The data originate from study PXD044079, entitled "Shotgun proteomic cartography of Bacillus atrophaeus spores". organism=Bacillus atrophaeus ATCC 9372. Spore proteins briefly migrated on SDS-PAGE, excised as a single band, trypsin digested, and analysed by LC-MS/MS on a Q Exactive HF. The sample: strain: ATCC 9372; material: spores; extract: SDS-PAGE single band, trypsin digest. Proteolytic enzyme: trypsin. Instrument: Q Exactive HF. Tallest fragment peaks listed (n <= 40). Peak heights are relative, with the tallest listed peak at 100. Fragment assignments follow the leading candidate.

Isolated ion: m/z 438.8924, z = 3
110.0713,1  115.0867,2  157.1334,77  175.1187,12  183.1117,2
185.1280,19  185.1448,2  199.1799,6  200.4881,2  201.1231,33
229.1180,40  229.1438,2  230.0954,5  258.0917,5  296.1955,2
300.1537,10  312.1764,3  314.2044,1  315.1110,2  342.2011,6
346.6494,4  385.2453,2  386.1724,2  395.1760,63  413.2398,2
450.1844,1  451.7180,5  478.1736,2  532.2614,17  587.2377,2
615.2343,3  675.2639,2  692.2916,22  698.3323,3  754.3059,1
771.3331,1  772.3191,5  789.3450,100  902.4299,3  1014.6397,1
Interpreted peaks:
789.3450 y6+
157.1334 a2+
395.1760 y6++
229.1180 internal LD
201.1231 internal LD-CO
692.2916 y5+
185.1280 b2+
532.2614 y4+
175.1187 y1+
300.1537 b3+
342.2011 internal LDL
258.0917 internal PC[Carbamidomethyl]
772.3191 y6-NH3+
451.7180 y7++
230.0954 internal PC[Carbamidomethyl]-CO
346.6494 y5++
312.1764 y2+
902.4299 y7+
615.2343 internal PC[Carbamidomethyl]GYH
413.2398 b4+
385.2453 a4+
315.1110 internal PC[Carbamidomethyl]G
478.1736 internal PC[Carbamidomethyl]GY
675.2639 y5-NH3+
110.0713 imm H
Ranking:
* ALDLIPC[Carbamidomethyl]GYHR (confident)
Intensity explained: 93% | Backbone bonds with an ion: 8 of 10 | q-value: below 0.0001 | From protein: 6-phospho-beta-glucosidase (BATR1942_17235, A0ABM5M2X5) | Residues: 248-258 | Observed mass: 1313.655 Da